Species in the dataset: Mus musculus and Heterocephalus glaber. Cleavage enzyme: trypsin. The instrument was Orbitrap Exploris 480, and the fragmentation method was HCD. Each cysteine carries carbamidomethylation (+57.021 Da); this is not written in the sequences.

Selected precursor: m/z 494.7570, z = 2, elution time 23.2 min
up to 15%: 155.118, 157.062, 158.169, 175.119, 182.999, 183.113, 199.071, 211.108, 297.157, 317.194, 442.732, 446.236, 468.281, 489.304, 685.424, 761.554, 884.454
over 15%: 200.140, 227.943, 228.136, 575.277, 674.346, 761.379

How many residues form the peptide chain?
Residues: 9.

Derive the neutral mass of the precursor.
Applying (m/z − 1.00728) × 2 yields 987.499 Da.

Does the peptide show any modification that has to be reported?
No, none to report.

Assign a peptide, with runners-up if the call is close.
NLSVEEAAR
Match confidence: 99%

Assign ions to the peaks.
761.379: y7, 200.140: a2, 575.277: y5, 674.346: y6, 228.136: b2, 446.236: y4, 297.157: b3-H2O, 317.194: y3, 175.119: y1, 211.108: b2-NH3

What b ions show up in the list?
b2.